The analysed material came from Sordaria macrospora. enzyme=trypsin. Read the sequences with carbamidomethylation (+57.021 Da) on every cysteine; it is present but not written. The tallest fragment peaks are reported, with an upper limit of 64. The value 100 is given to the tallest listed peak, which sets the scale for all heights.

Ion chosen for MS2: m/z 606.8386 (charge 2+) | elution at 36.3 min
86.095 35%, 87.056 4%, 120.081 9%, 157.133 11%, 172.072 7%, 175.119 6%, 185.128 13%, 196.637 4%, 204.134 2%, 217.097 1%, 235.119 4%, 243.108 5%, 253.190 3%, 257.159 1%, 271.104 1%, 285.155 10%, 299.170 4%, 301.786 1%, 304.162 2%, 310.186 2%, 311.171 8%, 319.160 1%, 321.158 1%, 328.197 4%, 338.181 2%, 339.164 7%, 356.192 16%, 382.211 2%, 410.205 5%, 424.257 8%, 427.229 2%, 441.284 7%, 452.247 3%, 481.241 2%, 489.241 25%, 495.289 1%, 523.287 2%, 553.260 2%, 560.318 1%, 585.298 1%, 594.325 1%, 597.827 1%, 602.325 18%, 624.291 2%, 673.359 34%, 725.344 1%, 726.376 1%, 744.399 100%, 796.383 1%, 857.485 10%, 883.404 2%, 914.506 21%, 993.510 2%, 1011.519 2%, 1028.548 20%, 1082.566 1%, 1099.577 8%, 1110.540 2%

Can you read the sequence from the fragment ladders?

The precursor has m/z 606.8386 and charge 2+, which gives a neutral mass of 1211.663 Da.

In the y series, reading runs from the C-terminus and begins at water plus a proton (19.018):
y1 175.119: +156.101 = R
y2 304.162: +129.043 = E
y4 489.241: +185.079 = a gap, perhaps A + N, or G + Q
y5 602.325: +113.084 = L/I
y6 673.359: +71.034 = A
y7 744.399: +71.040 = A
y8 857.485: +113.086 = L/I
y9 914.506: +57.021 = G
y10 1028.548: +114.042 = N
y11 1099.577: +71.029 = A
The whole peptide (MH+) lies 113.09 above the last y ion, matching L/I

b series (read from the N-terminus; start 1.007, a proton):
b2 185.128: +184.121 = a gap, perhaps A + L/I
b3 299.170: +114.042 = N
b4 356.192: +57.022 = G

That gives LANGLAAL[185.079 Da]ER; these steps do not settle the rest. L = Leu or Ile.

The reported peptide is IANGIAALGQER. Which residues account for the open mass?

185.079: GQ, 185.080 by calculation
The peptide's calculated mass is 1211.662 Da.

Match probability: 0.99
Annotation: y1 at 175.119, y2 at 304.162, y4 at 489.241, y5 at 602.325, y6 at 673.359, y7 at 744.399, y8 at 857.485, y9 at 914.506, y10 at 1028.548, y11 at 1099.577, b2 at 185.128, b3 at 299.170, b4 at 356.192, y5-NH3 at 585.298, y10-NH3 at 1011.519, y11-NH3 at 1082.566, b4-H2O at 338.181, b4-NH3 at 339.164, b5-NH3 at 452.247, b6-NH3 at 523.287, b7-NH3 at 594.325, a2 at 157.133, a4 at 328.197, prec-H2O++ at 597.827, int NG at 172.072, int ANG at 243.108, int NGI at 285.155, immonium L/I at 86.095, immonium N at 87.056
Further peaks fit a co-eluting peptide: FNPHNPNLSATASFDGK/3 at m/z 606.29, with y2 at 204.134, y3 at 319.160, y5 at 553.260, y7 at 725.344, y8 at 796.383, y11 at 1110.540